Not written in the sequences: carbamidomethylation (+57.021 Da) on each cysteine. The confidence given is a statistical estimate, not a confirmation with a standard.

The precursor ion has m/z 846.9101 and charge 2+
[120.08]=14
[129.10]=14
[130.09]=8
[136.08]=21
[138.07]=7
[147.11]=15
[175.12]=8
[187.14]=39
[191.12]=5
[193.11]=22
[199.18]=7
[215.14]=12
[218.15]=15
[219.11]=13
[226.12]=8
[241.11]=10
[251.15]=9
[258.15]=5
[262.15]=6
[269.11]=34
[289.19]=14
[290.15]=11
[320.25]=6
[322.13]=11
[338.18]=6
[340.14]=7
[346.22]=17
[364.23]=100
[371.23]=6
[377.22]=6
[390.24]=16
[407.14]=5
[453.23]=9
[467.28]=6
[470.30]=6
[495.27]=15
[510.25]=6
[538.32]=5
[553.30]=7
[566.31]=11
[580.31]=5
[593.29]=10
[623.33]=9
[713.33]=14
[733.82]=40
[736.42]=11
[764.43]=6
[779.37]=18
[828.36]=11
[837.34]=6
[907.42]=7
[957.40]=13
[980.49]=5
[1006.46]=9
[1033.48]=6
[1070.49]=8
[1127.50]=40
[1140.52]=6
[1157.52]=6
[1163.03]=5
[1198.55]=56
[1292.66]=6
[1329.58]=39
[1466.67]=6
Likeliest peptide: LLHMAGIEDCYTAAK [very strong]
Molecular formula: C73H117N19O23S2; Monoisotopic mass: 1691.8011 Da; Precursor mass error: +2.7 ppm; Bonds covered: 13 of 14
Peak identities:
y1-H2O	129.10
y1-NH3	130.09
immonium Y	136.08
y1	147.11
a2	199.18
y2	218.15
HM-CO internal	241.11
LH internal	251.15
HM internal	269.11
y3	289.19
HMA internal	340.14
b3-H2O	346.22
b3	364.23
y4	390.24
LHMA internal	453.23
a4	467.28
b4	495.27
a5	538.32
y5	553.30
b5	566.31
b6	623.33
y6	713.33
y13^2	733.82
b7	736.42
y7	828.36
y8	957.40
b9	980.49
y9	1070.49
y10	1127.50
b10	1140.52
y11	1198.55
y12	1329.58

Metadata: The runs appear to be proteomic (1 µg total) injections of what may be sand samples, possibly extracted with acetic acid. They fall into two groups (e1 and e2) with three runs each. The digesting enzyme was trypsin. The fragmentation method was HCD.